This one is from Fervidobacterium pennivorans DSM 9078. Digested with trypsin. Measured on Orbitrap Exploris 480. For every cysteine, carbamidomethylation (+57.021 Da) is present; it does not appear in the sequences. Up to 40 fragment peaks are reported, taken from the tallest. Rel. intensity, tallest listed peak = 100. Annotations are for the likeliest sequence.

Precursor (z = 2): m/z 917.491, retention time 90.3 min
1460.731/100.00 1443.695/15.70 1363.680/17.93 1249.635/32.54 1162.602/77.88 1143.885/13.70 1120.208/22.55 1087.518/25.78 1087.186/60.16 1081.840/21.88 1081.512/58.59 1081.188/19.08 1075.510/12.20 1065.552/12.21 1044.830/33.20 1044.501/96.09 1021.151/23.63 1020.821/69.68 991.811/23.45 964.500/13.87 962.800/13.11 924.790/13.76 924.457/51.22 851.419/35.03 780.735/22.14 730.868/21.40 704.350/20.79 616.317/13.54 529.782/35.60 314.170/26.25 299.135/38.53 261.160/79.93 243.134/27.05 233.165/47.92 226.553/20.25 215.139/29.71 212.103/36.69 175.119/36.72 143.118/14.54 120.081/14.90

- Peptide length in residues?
  Residues: 17.

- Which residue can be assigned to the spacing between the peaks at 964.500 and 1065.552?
  Subtraction gives 101.052, which matches the residue mass of threonine (T) (101.048).

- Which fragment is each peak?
  120.081 [imm F]; 175.119 [y1]; 212.103 [PN internal]; 215.139 [TL internal]; 233.165 [a2]; 261.160 [b2]; 299.135 [PNS internal]; 616.317 [y12-H2O 2+]; 704.350 [y7]; 730.868 [y14 2+]; 851.419 [y8]; 964.500 [y9]; 1065.552 [y10]; 1162.602 [y11]; 1249.635 [y12]; 1363.680 [y13]; 1443.695 [y14-NH3]; 1460.731 [y14]

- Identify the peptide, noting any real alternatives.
  1) IFIPNSPTLFNAGMGVR (0.99)

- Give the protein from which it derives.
  Vitamin B12-dependent ribonucleotide reductase (Ferpe_0850, H9UBS3), residues 95 to 111.

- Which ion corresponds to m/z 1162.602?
  That peak, m/z 1162.602, is y11: the last 11 residues (PTLFNAGMGVR), charge 1+.

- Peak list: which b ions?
  b2.